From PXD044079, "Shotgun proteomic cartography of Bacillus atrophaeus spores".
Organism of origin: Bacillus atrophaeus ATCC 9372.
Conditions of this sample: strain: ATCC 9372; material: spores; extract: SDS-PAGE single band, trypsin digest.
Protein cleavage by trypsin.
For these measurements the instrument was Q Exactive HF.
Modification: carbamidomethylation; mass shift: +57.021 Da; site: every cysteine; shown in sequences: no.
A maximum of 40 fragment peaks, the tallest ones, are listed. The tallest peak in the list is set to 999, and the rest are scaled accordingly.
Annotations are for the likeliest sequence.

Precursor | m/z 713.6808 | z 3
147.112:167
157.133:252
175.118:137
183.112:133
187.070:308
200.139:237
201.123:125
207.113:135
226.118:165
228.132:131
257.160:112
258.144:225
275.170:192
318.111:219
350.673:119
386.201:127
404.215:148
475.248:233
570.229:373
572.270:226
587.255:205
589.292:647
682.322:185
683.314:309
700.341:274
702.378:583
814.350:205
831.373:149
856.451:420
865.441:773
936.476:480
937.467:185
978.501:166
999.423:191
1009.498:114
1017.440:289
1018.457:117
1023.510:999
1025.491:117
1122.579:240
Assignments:
147.112,y1 +K
275.170,y2 +Q
404.215,y3 +E
475.248,y4 +A
589.292,y5 +N
702.378,y6 +L
865.441,y7 +Y
936.476,y8 +A
1023.510,y9 +S
1122.579,y10 +V
587.255,b5
700.341,b6 +L
831.373,b7 +M
1017.440,b9 +GE
257.160,y2-H2O
258.144,y2-NH3
386.201,y3-H2O
572.270,y5-NH3
570.229,b5-NH3
682.322,b6-H2O
683.314,b6-NH3
814.350,b7-NH3
999.423,b9-H2O
187.070,internal-GE
200.139,internal-LN-CO
228.132,internal-LN
318.111,internal-MGE
Proposed sequence: QASNWLMGEVSAYLNAEQK
ID confidence: secure, 99%
Lower-ranked matches: none close
Calculated mass: 2138.0103 Da
Precursor mass error: +4.8 ppm
Protein: Aspartyl/glutamyl-tRNA(Asn/Gln) amidotransferase subunit B (gatB, A0ABM5LTF7)
Location: 340-358
Taxon: Bacillus atrophaeus
Neutral mass: 2138.021 Da
Residues whose order the peaks leave open: Q1-W5, G8-E9